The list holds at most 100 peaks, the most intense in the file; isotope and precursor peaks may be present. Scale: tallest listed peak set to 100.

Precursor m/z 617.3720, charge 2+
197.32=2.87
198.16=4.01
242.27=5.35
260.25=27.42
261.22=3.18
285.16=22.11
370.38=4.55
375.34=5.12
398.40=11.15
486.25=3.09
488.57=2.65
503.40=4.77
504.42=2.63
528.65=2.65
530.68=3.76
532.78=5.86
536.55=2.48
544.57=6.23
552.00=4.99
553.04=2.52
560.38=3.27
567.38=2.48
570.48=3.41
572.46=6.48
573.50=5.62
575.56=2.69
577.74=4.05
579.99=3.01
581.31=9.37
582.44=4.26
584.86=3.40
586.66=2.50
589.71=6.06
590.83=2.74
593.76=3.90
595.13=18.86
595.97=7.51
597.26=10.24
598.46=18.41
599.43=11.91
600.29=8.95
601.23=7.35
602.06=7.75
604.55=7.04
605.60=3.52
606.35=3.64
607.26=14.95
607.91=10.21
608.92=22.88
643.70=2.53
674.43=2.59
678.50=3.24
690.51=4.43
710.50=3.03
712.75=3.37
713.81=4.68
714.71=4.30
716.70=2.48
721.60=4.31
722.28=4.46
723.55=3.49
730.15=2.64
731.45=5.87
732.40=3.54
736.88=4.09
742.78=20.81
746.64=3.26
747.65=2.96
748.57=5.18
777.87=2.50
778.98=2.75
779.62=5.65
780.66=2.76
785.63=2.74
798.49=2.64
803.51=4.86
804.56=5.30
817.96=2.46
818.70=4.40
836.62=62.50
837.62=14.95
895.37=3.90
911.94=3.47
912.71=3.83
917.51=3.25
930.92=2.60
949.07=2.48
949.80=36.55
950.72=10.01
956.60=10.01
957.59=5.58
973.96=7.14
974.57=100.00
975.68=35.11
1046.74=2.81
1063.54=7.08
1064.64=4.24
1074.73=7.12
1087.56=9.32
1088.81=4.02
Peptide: [+57.0215]-LNIGYIKDLK (fairly high)
Modifications: carbamidomethylation on the N-terminus | Monoisotopic mass: 1232.7129 Da | Mass error: +13.4 ppm | Bonds covered: 6 of 9 | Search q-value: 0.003 | Protein's organism: Mus musculus | Measured neutral mass: 1232.729 Da
Fragment annotation:
- b8, 974.57
- y7, 836.62
- y8, 949.80
- b8 isotope, 975.68
- y2, 260.25
- b2, 285.16
- y5-H2O, 598.46
- y7 isotope, 837.62
- b3, 398.40
- y8 isotope, 950.72
- b8-H2O, 956.60
- b9, 1087.56
- b6, 731.45
- y2-H2O, 242.27
- y3, 375.34
- y4, 503.40
- a3, 370.38
- b6 isotope, 732.40

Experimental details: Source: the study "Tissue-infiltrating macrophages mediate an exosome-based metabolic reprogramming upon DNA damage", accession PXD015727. Organism of origin: Mus musculus. Sample details: run type: fraction series; material: bone marrow-derived macrophage conditioned medium; medium: serum-free medium; time: 24 hours culture; extract: SDS-PAGE gel slices, in-gel trypsin digest. Proteins were cut into peptides with trypsin. Measurements were performed with LTQ Orbitrap as the instrument. Fragment masses are of low resolution, good to about 0.5 m/z.